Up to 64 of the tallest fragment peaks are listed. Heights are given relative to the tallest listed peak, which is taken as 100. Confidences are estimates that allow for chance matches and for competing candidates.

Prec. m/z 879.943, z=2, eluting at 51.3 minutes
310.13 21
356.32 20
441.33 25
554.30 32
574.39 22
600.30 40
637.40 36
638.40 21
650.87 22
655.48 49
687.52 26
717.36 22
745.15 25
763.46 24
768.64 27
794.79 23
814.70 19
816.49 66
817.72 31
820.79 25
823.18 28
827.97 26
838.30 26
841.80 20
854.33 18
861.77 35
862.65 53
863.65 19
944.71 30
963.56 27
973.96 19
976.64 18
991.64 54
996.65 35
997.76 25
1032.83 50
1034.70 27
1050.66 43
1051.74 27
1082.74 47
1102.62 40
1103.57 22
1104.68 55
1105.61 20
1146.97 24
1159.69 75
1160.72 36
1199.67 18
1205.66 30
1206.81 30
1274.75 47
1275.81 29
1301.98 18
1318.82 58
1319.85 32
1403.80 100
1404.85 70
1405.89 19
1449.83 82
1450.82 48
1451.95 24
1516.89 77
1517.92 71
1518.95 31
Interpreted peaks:
y3 +MKY	441.33
y4 +L	554.30
y5 +T	655.48
y6 +L	768.64
y8 +DI	996.65
y9 +Y	1159.69
y10 +D	1274.75
y11 +E	1403.80
y12 +L	1516.89
y13^2 +K	823.18
b3 +NKL	356.32
b5 +ED	600.30
b6 +Y	763.46
b8 +DI	991.64
b9 +L	1104.68
b10 +T	1205.66
b11 +L	1318.82
b12 +M	1449.83
a8	963.56
y8+i	997.76
b9+i	1105.61
y9+i	1160.72
y10+i	1275.81
b11+i	1319.85
y11+i	1404.85
b12+i	1450.82
y12+i	1517.92
Interpretation: NKLEDYDILTLMKY
Posterior probability: 0.99
Other candidates: -
Mods: none
Chemical formula: C80H127N17O25S
Theoretical neutral mass: 1757.8910 Da
Backbone bonds with an ion: 11 of 13
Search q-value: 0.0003
Observed mass: 1757.871 Da

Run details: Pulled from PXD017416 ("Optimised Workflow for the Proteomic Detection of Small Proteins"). Origin (species): Bacillus subtilis subsp. subtilis str. 168. The sample: strain: 168 trp+; material: cells (intracellular proteins); extract: Arg-C digest; method: LTQ Orbitrap Elite, CID. MS2 fragmentation method: CID. Expect fragment mass errors of up to 0.5 m/z.